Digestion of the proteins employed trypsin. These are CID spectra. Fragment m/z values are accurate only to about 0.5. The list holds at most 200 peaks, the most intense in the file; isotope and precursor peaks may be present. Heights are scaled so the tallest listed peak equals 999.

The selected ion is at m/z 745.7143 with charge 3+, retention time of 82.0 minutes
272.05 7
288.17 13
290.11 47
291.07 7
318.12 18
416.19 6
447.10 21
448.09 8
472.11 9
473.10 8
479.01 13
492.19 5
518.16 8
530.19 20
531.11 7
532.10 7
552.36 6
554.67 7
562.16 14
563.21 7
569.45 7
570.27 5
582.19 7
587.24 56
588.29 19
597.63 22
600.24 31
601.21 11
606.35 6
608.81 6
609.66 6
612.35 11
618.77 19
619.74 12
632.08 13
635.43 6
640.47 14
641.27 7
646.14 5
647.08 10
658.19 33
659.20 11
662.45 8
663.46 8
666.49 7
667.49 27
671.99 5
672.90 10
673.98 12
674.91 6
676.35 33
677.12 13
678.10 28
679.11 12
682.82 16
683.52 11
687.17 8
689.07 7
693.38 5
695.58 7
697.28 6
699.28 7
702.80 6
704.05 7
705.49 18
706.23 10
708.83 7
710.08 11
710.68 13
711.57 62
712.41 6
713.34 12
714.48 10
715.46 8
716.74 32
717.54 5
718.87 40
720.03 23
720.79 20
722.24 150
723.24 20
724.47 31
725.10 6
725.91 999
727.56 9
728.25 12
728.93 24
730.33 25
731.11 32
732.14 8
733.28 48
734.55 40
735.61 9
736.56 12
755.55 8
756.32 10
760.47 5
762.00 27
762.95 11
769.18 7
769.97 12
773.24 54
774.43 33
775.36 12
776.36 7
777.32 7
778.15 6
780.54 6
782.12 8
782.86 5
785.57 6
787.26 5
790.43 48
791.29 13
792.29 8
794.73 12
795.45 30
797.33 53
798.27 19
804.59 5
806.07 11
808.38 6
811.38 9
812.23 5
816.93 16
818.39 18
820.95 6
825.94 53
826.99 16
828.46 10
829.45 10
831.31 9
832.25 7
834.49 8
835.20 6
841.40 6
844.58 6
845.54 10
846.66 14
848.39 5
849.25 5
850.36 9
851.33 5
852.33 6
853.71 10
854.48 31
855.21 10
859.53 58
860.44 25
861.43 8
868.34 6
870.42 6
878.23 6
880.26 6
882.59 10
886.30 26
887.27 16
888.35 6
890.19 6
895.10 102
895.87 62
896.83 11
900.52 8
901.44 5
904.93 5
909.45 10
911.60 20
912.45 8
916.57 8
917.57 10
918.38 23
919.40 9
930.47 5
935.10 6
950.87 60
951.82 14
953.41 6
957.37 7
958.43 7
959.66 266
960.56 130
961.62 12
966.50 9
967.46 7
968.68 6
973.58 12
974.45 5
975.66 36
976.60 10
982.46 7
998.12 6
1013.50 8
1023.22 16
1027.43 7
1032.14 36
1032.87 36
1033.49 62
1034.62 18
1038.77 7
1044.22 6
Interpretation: [Carbamidomethyl]-LFEAEEQDLFKDIQSLPR
Probability correct: 85%
Also possible: none found
Mods: carbamidomethylation on the N-terminus
Monoisotopic mass: 2234.1219 Da
Precursor error: -0.4 ppm
Explained intensity: 15%
Bonds covered: 4 of 17
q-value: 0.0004
What each peak is:
290.11,a2+
447.10,b3+
448.09,b3+ isotope
722.24,y12-NH3++
762.00,b12++
859.53,y14++
895.10,y15++
959.66,y16++